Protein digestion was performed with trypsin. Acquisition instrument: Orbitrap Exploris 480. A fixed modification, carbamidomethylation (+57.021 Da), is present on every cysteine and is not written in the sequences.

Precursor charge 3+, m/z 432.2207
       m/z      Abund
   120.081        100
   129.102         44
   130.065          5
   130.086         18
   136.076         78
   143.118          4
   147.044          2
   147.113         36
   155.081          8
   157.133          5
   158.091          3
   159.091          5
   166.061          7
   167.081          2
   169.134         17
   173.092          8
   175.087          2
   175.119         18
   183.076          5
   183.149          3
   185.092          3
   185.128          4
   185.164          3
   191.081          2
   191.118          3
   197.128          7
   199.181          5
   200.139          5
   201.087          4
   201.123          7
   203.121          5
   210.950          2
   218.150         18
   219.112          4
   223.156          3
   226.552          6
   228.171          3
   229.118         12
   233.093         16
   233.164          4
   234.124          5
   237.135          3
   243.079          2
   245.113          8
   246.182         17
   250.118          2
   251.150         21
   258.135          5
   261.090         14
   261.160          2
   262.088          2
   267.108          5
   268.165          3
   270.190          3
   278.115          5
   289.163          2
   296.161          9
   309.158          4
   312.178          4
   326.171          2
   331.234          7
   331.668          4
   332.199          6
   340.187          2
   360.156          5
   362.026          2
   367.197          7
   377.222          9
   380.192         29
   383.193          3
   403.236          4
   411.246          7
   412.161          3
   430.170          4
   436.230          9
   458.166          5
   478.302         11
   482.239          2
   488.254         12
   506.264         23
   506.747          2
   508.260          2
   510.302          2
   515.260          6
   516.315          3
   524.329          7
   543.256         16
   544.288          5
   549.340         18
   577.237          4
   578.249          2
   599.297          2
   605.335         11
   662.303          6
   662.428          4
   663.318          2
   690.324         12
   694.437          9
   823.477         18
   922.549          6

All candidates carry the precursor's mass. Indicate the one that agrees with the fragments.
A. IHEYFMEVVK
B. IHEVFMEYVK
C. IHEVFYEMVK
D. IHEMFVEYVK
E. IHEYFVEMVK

Answer: E

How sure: almost certain, 99%
Ion assignments:
imm. F 120.081
y1-H2O+ 129.102
y1-NH3+ 130.086
imm. Y 136.076
y1+ 147.113
int VE-CO 201.123
a2+ 223.156
y2-H2O+ 228.171
int VE 229.118
int EM-CO 233.093
int EM-H2O 243.079
y2+ 246.182
b2+ 251.150
int EM 261.090
int HE 267.108
int VEM 360.156
y3+ 377.222
b3+ 380.192
int HEY-H2O 412.161
int HEY 430.170
y4-H2O+ 488.254
y4+ 506.264
a4+ 515.260
b4+ 543.256
int HEYF 577.237
y5+ 605.335
b5+ 690.324
Probable co-eluting peptide: EALAFIAK (2+, m/z 431.76): b2+ 201.087, y2+ 218.150, y3+ 331.234, y4+ 478.302, y5+ 549.340, y6+ 662.428